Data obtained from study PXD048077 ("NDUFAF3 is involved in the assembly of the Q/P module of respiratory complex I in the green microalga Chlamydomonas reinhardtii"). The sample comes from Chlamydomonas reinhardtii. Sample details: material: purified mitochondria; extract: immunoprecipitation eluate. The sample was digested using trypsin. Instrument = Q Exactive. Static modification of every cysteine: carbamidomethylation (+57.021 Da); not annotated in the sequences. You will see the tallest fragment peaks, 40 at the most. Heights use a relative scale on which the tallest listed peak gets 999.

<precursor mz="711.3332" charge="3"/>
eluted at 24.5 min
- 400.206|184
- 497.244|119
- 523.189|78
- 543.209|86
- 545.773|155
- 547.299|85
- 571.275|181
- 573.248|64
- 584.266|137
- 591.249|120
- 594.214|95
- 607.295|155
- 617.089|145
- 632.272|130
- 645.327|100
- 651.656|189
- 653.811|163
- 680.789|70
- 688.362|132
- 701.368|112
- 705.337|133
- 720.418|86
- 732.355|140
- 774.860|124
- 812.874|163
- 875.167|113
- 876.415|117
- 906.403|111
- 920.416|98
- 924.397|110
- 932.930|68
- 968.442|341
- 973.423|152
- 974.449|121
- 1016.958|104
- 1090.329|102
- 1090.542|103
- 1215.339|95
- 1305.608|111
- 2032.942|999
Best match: VPADSNSGVGEKADEELMQR
Assignment confidence: 0.90
Explained intensity: 47%
Bond coverage: 8 of 19
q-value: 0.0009
Organism: Chlamydomonas reinhardtii
Termini: one end was not made by the enzyme
Order not shown by the fragments: D4-N6, S7-V9, G10-K12, D14-E16, L17-R20
Fragment annotation:
| m/z | ion |
|---|---|
| 547.30 | y4 |
| 571.28 | b12(2+) |
| 584.27 | b6 |
| 705.34 | parent-18(3+) |
| 774.86 | y14(2+) |
| 906.40 | b18-18(2+) |
| 920.42 | y7 |
| 924.40 | y17-17(2+) |
| 932.93 | y17(2+) |
| 968.44 | y18(2+) |
| 973.42 | y8-18 |
| 1016.96 | y19(2+) |
| 1305.61 | y11 |
| 2032.94 | y19 |